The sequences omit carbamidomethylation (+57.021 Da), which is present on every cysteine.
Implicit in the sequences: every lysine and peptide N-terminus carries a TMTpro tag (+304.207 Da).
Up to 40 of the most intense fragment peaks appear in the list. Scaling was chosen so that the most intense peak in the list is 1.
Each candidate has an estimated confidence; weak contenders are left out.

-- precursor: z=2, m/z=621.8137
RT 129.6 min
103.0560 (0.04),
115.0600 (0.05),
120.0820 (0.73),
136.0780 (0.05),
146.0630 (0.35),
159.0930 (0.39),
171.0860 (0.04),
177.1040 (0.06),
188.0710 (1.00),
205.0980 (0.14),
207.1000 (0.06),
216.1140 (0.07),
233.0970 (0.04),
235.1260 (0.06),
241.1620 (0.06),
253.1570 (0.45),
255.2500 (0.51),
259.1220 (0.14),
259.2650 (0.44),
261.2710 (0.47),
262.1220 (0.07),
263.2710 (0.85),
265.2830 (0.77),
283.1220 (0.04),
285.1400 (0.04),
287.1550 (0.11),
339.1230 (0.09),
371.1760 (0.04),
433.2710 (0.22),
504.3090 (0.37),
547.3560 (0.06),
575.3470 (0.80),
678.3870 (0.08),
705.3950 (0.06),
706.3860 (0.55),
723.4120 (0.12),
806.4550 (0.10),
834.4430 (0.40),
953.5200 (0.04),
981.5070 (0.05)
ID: QAAMQFGW - 99%
PTMs: only the fixed ones | Monoisotopic mass: 1241.6188 Da | Precursor mass error: -4.8 ppm | Matched intensity: 40% | Backbone bonds with an ion: 7 of 7 | Stretches of unproven order: none
Fragment annotation:
b3	575.3470
immonium F	120.0820
b4	706.3860
b5	834.4430
immonium W	159.0930
b2	504.3090
b1	433.2710
y1	205.0980
a5	806.4550
a4	678.3870
y2	262.1220
a3	547.3560
b6	981.5070
a6	953.5200

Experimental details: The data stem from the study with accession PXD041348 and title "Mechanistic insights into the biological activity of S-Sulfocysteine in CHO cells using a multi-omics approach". Taxon: Cricetulus griseus. Sample details: run type: fraction series; strain: CHO-K1 GS; material: cells; extract: tryptic peptides, high pH reversed-phase fraction; fraction: fraction 3. The proteins were cleaved with trypsin. Instrument = timsTOF Pro.